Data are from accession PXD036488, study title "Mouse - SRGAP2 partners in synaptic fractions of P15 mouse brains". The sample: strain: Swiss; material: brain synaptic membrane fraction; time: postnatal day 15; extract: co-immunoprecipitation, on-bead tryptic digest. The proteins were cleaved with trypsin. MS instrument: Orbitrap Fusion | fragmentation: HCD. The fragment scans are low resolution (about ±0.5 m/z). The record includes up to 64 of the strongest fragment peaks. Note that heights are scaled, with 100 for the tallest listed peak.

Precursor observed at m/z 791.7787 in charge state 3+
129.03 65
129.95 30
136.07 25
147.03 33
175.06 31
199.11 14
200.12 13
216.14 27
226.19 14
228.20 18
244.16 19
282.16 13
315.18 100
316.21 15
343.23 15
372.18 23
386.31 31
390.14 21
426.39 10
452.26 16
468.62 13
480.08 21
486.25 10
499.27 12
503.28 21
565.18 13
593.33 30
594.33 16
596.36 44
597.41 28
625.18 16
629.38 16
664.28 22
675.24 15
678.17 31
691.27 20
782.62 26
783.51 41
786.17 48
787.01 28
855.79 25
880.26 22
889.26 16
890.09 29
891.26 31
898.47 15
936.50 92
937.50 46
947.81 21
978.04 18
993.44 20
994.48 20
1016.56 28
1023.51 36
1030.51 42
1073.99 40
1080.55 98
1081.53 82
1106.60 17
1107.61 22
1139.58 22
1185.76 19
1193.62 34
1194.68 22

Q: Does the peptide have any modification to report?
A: No.

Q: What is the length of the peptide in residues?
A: 22 residues.

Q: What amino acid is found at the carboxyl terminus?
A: Residue: lysine (K).

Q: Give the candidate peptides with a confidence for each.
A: {"VQDHIASELLKNKDSVPLAPAK": 0.99}

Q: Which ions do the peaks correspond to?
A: 147.03 [y1] | 315.18 [y3] | 386.31 [y4] | 499.27 [y5] | 596.36 [y6] | 1139.58 [y11] | 691.27 [y13²⁺] | 855.79 [y16²⁺] | 891.26 [y17²⁺] | 947.81 [y18²⁺] | 1016.56 [y19²⁺] | 1073.99 [y20²⁺] | 228.20 [b2] | 343.23 [b3] | 480.08 [b4] | 593.33 [b5] | 664.28 [b6] | 993.44 [b9] | 1106.60 [b10] | 1030.51 [b19²⁺] | 129.03 [y1-H2O] | 452.26 [a4] | 594.33 [b5 13C]

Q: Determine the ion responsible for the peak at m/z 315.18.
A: The peak at m/z 315.18 comes from y3, that is, the last 3 residues (PAK), charge 1+.